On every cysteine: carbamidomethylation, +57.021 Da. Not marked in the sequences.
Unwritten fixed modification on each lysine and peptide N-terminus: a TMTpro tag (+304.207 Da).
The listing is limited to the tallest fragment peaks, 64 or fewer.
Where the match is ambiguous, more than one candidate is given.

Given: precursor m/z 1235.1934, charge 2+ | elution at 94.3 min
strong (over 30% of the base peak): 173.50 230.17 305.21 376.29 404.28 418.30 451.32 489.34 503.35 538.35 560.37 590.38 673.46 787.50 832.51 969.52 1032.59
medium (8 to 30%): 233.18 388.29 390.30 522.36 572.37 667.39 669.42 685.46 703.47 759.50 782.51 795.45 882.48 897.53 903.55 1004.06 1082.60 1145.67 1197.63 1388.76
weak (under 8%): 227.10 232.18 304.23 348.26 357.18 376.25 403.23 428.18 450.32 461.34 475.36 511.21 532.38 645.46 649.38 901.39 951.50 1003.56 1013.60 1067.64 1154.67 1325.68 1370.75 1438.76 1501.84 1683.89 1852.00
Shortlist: {"LAALNPESNTSGLDIFAK": "99%"}
Mods: only the fixed ones; Elemental formula: C98[13C]14H183N23[15N]4O34; Matched intensity: 42%; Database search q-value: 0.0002; Measured neutral mass: 2468.372 Da
Fragment assignments:
305.21,whole tag
390.30,a1
418.30,b1
428.18,internal NPES
451.32,y1
461.34,a2
489.34,b2
522.36,y2
532.38,a3
560.37,b3
645.46,a4
669.42,y3
673.46,b4
759.50,a5
782.51,y4
787.50,b5
897.53,y5
1013.60,b7
1067.64,y7
1154.67,y8
Probable co-eluting peptide: VVSLEAELQDISSQESK, charge 2, m/z 1235.68; its peaks: b2 503.35, y2 538.35, b3 590.38, y3 667.39, b4 703.47, y4 795.45, b5 832.51, y5 882.48, b6 903.55, y6 969.52, b7 1032.59, y7 1082.60, b8 1145.67, y8 1197.63, y9 1325.68, b10 1388.76, y10 1438.76, b11 1501.84

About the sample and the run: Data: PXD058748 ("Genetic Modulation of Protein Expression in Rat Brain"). Taxonomy: Rattus norvegicus. Recorded for this sample: material: whole brain. enzyme=trypsin. Fragmentation by HCD; spectra measured on Orbitrap Fusion.